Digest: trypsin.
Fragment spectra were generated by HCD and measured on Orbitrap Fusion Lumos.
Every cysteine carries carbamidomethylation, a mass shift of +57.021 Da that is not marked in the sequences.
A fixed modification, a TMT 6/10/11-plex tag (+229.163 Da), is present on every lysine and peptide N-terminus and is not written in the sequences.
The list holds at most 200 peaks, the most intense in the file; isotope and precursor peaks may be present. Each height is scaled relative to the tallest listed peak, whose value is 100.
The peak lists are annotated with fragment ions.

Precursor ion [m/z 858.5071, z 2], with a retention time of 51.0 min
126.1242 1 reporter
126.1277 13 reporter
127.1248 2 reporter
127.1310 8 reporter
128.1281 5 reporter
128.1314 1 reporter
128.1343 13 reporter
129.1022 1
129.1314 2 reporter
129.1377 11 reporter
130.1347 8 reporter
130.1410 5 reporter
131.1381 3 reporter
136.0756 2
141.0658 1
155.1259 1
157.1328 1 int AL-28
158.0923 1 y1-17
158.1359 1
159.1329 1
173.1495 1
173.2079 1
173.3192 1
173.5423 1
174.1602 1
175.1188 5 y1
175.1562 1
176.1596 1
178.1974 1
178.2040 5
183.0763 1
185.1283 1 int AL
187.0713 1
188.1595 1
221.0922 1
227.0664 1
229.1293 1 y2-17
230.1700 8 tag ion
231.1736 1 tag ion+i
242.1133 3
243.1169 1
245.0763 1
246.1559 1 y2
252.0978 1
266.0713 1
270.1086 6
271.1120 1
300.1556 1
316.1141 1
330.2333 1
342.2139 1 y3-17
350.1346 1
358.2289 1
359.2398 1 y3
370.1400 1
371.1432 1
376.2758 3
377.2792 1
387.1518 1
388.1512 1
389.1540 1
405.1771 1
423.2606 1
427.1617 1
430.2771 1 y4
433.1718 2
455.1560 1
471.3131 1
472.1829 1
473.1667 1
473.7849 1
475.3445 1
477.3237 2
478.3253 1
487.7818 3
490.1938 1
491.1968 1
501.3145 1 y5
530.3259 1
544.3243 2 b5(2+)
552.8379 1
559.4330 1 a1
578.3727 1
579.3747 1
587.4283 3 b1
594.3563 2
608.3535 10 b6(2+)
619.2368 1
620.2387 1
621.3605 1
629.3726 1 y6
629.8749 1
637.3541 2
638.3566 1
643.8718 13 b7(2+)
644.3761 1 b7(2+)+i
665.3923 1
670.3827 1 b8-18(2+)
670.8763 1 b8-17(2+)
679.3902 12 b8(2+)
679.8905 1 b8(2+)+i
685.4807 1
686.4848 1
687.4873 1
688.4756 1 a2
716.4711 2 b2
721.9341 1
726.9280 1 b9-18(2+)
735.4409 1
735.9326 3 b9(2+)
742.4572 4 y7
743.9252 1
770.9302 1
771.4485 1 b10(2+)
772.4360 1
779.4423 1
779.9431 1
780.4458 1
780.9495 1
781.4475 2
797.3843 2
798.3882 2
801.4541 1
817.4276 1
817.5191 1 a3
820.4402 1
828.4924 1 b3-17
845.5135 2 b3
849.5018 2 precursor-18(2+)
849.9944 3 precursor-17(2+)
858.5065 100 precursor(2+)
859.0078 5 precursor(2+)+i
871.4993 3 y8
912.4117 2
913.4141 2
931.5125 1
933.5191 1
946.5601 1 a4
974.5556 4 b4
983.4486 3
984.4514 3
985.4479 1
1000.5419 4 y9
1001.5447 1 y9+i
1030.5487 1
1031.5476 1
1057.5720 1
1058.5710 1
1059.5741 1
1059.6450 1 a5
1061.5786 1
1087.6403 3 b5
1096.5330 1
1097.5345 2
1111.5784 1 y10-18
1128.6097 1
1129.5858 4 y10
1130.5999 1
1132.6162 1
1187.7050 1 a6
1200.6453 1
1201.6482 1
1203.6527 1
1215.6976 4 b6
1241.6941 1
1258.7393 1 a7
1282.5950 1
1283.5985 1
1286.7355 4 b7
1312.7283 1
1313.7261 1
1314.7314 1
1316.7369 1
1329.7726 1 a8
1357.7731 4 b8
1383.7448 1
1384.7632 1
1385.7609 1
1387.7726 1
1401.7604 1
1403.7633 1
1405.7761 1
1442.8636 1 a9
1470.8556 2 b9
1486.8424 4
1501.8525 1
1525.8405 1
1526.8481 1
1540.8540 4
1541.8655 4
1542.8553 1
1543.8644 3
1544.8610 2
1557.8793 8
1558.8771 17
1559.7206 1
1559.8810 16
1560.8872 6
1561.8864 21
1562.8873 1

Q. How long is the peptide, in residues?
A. It contains 11 residues.

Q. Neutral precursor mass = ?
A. Subtract 1.00728 from the m/z and multiply the result by 2: 1715.000 Da.

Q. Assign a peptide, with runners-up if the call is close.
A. KEEELQAALAR [99%]

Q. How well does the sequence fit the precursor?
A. We calculate m/z 858.5064, so the error is +0.8 ppm.

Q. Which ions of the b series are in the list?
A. b1, b2, b3, b4, b5, b6, b7, b8, b9 and b10.

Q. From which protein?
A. Myosin-11 (Myh11, O08638), residues 1088 to 1098; the same sequence is also encoded elsewhere (other genes: 1).